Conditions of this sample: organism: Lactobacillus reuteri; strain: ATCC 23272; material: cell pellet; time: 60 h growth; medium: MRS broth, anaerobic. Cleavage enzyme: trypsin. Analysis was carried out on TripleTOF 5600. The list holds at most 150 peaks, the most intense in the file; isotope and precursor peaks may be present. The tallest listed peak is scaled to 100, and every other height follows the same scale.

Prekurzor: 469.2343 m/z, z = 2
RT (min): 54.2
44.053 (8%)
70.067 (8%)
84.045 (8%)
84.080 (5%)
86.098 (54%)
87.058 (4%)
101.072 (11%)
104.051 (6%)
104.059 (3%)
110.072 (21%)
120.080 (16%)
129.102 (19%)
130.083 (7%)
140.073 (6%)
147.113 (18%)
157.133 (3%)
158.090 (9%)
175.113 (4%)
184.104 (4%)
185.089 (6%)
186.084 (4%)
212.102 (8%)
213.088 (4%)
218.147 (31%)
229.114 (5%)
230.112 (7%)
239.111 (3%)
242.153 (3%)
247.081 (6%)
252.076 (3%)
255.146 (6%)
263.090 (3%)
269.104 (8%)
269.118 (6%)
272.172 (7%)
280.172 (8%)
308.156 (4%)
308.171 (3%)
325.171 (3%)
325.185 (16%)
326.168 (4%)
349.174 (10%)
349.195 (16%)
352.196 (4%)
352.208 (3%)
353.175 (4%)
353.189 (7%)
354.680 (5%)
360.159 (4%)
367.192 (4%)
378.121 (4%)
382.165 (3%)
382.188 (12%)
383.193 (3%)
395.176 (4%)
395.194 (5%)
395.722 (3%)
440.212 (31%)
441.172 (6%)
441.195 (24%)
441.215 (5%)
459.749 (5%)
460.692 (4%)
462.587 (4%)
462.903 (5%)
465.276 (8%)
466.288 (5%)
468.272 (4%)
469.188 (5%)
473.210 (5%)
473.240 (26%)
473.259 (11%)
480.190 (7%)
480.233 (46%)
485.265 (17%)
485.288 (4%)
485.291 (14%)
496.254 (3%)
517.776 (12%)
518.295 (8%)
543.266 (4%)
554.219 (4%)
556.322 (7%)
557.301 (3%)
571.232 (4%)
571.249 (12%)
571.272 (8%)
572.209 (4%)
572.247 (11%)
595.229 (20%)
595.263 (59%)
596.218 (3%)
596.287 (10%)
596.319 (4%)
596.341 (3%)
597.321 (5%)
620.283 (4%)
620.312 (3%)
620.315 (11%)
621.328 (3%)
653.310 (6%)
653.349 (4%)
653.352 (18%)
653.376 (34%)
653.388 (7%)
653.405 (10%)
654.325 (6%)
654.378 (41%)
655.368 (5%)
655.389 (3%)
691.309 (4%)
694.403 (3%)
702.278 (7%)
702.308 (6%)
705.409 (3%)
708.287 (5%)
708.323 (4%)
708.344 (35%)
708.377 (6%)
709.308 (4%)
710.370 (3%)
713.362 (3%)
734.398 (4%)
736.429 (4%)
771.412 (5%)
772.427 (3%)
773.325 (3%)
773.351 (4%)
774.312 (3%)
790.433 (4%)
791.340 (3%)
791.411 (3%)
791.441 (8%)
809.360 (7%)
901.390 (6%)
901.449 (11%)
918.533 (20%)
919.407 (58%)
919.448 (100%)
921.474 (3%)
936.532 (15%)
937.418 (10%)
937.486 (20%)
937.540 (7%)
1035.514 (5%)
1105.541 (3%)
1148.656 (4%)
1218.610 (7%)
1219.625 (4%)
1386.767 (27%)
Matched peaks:
147.113,y1
218.147,y2
349.195,y3
480.233,y4
595.263,y5
708.344,y6
354.680,y6 2+
809.360,y7
230.112,b2
791.340,b7
129.102,y1-H2O
130.083,y1-NH3
691.309,y6-NH3
791.411,y7-H2O
212.102,b2-H2O
213.088,b2-NH3
325.185,b3-H2O
326.168,b3-NH3
440.212,b4-H2O
441.195,b4-NH3
571.249,b5-H2O
702.308,b6-H2O
773.351,b7-H2O
774.312,b7-NH3
101.072,a1
360.159,internal-LDM
378.121,internal-DMM
84.045,imm(Q-NH3)
84.080,imm(K-NH3)
86.098,imm(L/I)
104.051,imm(M)
441.215,b4-H2O 13C
Putative IDs:
1. QTLDMMAK, probability 0.99
Mods: none; Theoretical neutral mass: 936.4409 Da; Matched intensity: 32%; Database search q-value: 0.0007; Protein match: ATP synthase gamma chain (atpG, A5VIR0); Position in protein: 107-114; Protein's organism: Limosilactobacillus reuteri; Precursor neutral mass: 936.454 Da
Probable co-eluting peptide: QGAIIMHPAPVNR (3+), giving b2 186.084, y4 485.288, y5 556.322, y6 653.376, y7 790.433, y8 921.474